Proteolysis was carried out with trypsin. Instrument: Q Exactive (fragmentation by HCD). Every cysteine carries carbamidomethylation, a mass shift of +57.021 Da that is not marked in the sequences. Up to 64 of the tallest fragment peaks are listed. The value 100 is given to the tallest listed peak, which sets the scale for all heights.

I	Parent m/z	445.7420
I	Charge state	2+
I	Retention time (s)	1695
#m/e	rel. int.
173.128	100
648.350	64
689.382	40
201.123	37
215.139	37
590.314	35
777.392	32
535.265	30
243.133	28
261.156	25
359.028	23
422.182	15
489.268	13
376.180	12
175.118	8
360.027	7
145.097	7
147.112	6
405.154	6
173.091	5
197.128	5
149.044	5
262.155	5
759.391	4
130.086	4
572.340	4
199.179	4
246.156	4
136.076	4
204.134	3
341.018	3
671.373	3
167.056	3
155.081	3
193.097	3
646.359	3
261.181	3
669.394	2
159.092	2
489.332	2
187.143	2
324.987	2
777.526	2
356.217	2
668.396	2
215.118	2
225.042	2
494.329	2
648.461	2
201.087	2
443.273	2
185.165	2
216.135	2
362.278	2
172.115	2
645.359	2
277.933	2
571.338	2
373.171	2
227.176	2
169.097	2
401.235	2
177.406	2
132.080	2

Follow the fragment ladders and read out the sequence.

The uncharged mass of the precursor at m/z 445.7420 (2+) is 889.469 Da.

In the y series, reading runs from the C-terminus and begins at water plus a proton (19.018):
y1 175.118: +156.100 = R
y3 422.182: +247.064 = a gap (could be C(+57.02) + S, in either order)
y4 535.265: +113.083 = L/I
y5 648.350: +113.085 = L/I
y6 777.392: +129.042 = E
MH+ minus the last y ion: 113.08 = L/I

For the b series, read from the N-terminus and start from a proton (1.007):
b2 243.133: +242.126 = a gap (could be E + L/I, or K + N, in either order)
b3 356.217: +113.084 = L/I

These steps get as far as LELL[247.064 Da]R, leaving the gaps open. Leu and Ile weigh the same, so both are written L.

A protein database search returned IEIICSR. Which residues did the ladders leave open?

247.064 = C[+57.0215]S (calculated 247.063)
Peptide mass: 889.469 Da (calculated).

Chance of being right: 0.98
What each peak is: {"y1": 175.12, "y3": 422.18, "y4": 535.27, "y5": 648.35, "y6": 777.39, "b2": 243.13, "b3": 356.22, "y3-NH3": 405.15, "a2": 215.14}